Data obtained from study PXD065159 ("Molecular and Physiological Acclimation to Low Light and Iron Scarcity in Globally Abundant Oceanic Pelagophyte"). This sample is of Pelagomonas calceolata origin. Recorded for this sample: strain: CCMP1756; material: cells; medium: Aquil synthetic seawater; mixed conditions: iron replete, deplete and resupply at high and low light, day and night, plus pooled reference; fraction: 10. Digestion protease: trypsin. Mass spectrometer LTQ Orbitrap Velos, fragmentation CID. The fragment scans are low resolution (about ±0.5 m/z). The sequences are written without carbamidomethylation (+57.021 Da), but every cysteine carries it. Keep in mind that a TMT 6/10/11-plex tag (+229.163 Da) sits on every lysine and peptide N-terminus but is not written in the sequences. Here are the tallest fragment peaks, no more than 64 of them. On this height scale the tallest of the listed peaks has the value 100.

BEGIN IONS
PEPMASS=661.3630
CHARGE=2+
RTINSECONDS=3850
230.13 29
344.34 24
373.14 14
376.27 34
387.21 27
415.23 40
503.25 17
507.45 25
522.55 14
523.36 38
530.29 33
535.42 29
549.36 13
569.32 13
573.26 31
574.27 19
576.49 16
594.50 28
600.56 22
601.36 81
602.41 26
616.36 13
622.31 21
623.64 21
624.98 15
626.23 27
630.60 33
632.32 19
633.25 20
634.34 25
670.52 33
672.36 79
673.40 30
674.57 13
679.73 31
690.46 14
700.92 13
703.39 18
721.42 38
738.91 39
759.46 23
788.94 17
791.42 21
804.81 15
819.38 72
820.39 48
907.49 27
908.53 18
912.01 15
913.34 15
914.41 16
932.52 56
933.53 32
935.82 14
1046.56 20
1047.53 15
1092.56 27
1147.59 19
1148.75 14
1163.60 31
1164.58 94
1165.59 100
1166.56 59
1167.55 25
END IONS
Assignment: GGAWAFLNTR
Confidence: very high
Lower-ranked matches: nothing close
Mods: only the fixed ones
Molecular formula: C58[13C]4H93N16[15N]O15
Bond coverage: 8 of 9
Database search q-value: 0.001
Neutral mass: 1320.711 Da
Order not shown by the fragments: G1-G2
Labelled peaks: {"y4": 503.25, "y6": 721.42, "y7": 907.49, "b2": 344.34, "b3": 415.23, "b4": 601.36, "b5": 672.36, "b6": 819.38, "b7": 932.52, "b8": 1046.56, "b9": 1147.59, "y3-NH3": 373.14, "y5-H2O": 632.32, "y6-H2O": 703.39, "b7-H2O": 914.41, "a3": 387.21, "a6": 791.42, "b4 M+1": 602.41, "b5 M+1": 673.40, "b6 M+1": 820.39, "y7 M+1": 908.53, "b7 M+1": 933.53, "b8 M+1": 1047.53, "b9 M+1": 1148.75}